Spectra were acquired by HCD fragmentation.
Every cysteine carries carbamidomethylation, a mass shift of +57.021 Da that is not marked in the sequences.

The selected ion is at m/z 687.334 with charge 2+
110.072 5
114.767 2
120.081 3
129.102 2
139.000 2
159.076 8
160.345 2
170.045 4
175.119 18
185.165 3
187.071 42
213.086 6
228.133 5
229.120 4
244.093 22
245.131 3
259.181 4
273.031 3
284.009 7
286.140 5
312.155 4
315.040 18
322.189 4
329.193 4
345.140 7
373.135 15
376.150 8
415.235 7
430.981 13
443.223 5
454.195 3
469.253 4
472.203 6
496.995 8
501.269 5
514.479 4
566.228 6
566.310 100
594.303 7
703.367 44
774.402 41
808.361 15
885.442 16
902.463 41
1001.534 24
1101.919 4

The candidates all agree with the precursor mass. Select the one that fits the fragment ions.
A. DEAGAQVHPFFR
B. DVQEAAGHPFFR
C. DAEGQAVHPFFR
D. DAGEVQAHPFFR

Best fit: D

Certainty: high
Peak identities: 175.119 (y1), 322.189 (y2), 469.253 (y3), 566.310 (y4), 703.367 (y5), 774.402 (y6), 902.463 (y7), 1001.534 (y8), 501.269 (y8++), 594.303 (y10++), 187.071 (b2), 244.093 (b3), 373.135 (b4), 472.203 (b5), 808.361 (b8), 885.442 (y7-NH3), 443.223 (y7-NH3++), 454.195 (b5-H2O), 159.076 (a2), 345.140 (a4), 228.133 (internal VQ), 229.120 (internal EV), 286.140 (internal GEV), 110.072 (immonium H), 120.081 (immonium F)